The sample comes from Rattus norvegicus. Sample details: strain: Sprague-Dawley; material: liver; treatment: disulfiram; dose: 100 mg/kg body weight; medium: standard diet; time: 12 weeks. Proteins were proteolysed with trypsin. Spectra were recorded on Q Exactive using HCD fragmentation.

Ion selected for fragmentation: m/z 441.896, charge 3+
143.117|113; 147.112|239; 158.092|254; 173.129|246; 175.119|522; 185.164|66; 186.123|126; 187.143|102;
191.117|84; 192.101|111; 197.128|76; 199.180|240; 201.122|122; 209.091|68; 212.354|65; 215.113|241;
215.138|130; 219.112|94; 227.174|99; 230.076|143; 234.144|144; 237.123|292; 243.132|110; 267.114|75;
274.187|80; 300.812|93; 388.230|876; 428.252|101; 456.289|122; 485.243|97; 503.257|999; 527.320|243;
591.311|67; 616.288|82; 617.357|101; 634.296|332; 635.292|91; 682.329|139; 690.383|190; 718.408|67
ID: GKIEVYMDGGVR [very strong, 99%]
Modifications: none | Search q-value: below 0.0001 | Source protein: 2-Hydroxyacid oxidase 2 (Hao2, Q07523) | Species: Rattus norvegicus
Peaks accounted for:
158.092,y1-NH3+
175.119,y1+
186.123,b2+
215.138,int. IE-CO
230.076,int. DGG
243.132,int. IE
274.187,y2+
388.230,y4+
428.252,b4+
485.243,y5-H2O+
503.257,y5+
527.320,b5+
616.288,y6-H2O+
634.296,y6+
690.383,b6+